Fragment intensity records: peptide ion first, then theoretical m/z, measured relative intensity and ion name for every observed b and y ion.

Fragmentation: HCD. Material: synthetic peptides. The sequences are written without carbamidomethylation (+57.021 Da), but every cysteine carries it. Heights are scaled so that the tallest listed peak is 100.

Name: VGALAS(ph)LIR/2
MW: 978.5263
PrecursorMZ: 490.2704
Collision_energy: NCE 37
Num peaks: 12
157.097 100 b2
175.119 36 y1
228.134 59 b3
288.203 12 y2
341.218 1 b4
376.707 6 y6^2
401.287 14 y3
568.285 9 y4
639.323 7 y5
752.407 4 y6
823.444 3 y7
880.465 14 y8

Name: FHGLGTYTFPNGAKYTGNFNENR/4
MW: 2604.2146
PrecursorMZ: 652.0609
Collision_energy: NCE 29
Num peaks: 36
175.119 2 y1
285.135 5 b2
289.162 4 y2
340.162 8 y5^2
342.156 1 b3
418.204 5 y3
439.214 5 b8^2
455.240 2 b4
476.218 1 y8^2
512.262 3 b5
527.918 34 y14^3
532.247 11 y4
552.272 1 b15^3
576.941 8 y15^3
613.309 8 b6
621.797 4 y10^2
657.315 3 y11^2
679.316 6 y5
682.325 1 b13^2
685.826 11 y12^2
742.847 17 y13^2
755.363 1 y20^3
774.370 2 y21^3
776.373 9 b7
791.374 100 y14^2
793.359 2 y6
850.380 8 y7
864.908 10 y15^2
877.420 19 b8
878.428 12 b16^2
906.939 2 b17^2
915.432 4 y16^2
951.428 7 y8
1024.489 10 b9
1114.491 10 y9
1242.586 3 y10

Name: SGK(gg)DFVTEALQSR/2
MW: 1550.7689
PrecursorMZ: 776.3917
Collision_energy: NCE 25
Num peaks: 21
175.119 7 y1
262.151 14 y2
387.199 48 b3
390.210 16 y3
502.226 24 b4
503.294 18 y4
574.331 25 y5
649.294 23 b5
703.373 25 y6
704.365 33 y11^2
732.876 7 y12^2
748.362 61 b6
804.421 100 y7
849.410 12 b7
903.489 51 y8
978.453 13 b8
1049.490 11 b9
1050.558 46 y9
1162.574 10 b10
1165.585 60 y10
1290.632 8 b11

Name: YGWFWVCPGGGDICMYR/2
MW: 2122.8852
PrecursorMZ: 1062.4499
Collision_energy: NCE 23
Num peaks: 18
175.119 4 y1
338.182 4 y2
407.171 15 b3
554.240 11 b4
629.253 4 y4
740.319 26 b5
742.337 3 y5
785.834 4 y13^2
839.388 56 b6
859.368 14 y14^2
952.407 8 y15^2
971.407 13 y8
999.418 47 b7
1028.429 8 y9
1125.482 100 y10
1285.512 92 y11
1384.581 29 y12
1570.660 15 y13

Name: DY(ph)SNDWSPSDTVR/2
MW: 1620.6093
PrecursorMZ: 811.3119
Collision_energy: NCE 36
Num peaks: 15
175.119 25 y1
274.187 3 y2
359.064 47 b2
375.235 31 y3
446.096 11 b3
490.262 3 y4
560.139 3 b4
577.294 8 y5
674.347 100 y6
675.166 10 b5
761.379 87 y7
947.458 46 y8
1062.485 20 y9
1176.528 7 y10
1263.560 11 y11

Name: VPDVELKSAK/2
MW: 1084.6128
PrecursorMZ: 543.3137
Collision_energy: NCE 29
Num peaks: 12
147.113 5 y1
197.128 4 b2
305.182 3 y3
312.155 6 b3
433.277 2 y4
445.253 4 y8^2
493.779 100 y9^2
546.361 3 y5
675.404 7 y6
774.472 8 y7
889.499 17 y8
986.552 10 y9

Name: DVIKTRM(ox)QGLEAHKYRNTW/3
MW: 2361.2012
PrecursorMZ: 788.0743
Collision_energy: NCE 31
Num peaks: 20
205.097 10 y1
215.103 60 b2
434.227 10 y6^2
502.757 80 y7^2
538.275 60 y8^2
576.289 20 y4
602.797 10 y9^2
644.340 20 b11^2
679.858 30 b12^2
739.352 90 y5
748.388 40 b13^2
812.435 30 b14^2
867.447 100 y6
903.447 10 y14^2
953.971 30 y15^2
1004.506 40 y7
1018.018 50 y16^2
1074.560 20 y17^2
1075.543 30 y8
1204.586 10 y9